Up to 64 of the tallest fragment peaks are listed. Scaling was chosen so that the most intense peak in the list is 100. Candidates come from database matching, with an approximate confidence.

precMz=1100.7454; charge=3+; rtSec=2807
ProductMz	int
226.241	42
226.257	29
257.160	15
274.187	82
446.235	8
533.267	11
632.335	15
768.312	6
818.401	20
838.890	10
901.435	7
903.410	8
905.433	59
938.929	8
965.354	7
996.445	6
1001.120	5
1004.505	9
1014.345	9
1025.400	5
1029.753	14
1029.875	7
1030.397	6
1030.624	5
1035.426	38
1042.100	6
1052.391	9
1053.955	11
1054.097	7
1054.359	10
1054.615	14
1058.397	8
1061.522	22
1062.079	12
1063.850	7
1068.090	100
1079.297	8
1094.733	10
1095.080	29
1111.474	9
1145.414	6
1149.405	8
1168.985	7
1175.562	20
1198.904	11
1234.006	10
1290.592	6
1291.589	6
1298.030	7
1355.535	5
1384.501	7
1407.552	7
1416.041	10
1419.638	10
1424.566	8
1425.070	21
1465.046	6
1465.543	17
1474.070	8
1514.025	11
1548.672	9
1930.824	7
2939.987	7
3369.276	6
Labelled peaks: 274.187 (y2 +VR); 446.235 (y4 +GD); 533.267 (y5 +S); 632.335 (y6 +V); 818.401 (y8 +GE); 905.433 (y9 +S); 1004.505 (y10 +V); 1061.522 (y11 +G); 1175.562 (y12 +N); 1290.592 (y13 +D); 1419.638 (y14 +E); 1548.672 (y15 +E); 838.890 (y16^2+ +K); 903.410 (y17^2+ +E); 938.929 (y18^2+ +A); 996.445 (y19^2+ +D); 1053.955 (y20^2+ +D); 1111.474 (y21^2+ +D); 1168.985 (y22^2+ +D); 1298.030 (y24^2+ +EE); 1355.535 (y25^2+ +D); 257.160 (b3 +AGK); 1079.297 (b9); 1514.025 (b28^2+); 1014.345 (b18-H3PO4^2+); 1149.405 (b21-H3PO4^2+); 1465.046 (b28-H3PO4^2+); 1068.090 (parent-H3PO4^3+); 1094.733 (parent-H2O^3+); 1095.080 (parent-NH3^3+); 1291.589 (y13 M+1); 1465.543 (b28-H3PO4^2+ M+1)
Hits:
#1 AGKS(+79.97)S(+79.97)DEEDDDDAEKEEDNGVSGEVSGDVR	almost certain, 99%
Theoretical neutral mass: 3299.2148 Da
Error: -0.1 ppm
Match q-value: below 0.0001
Measured neutral mass: 3299.214 Da

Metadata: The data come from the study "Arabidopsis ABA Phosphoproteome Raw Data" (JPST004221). The material is from Arabidopsis thaliana. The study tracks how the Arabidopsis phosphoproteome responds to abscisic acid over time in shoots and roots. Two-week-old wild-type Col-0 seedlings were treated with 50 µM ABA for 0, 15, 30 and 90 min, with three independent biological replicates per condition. Protease used: trypsin. MS2 spectra: HCD, acquired on Q Exactive.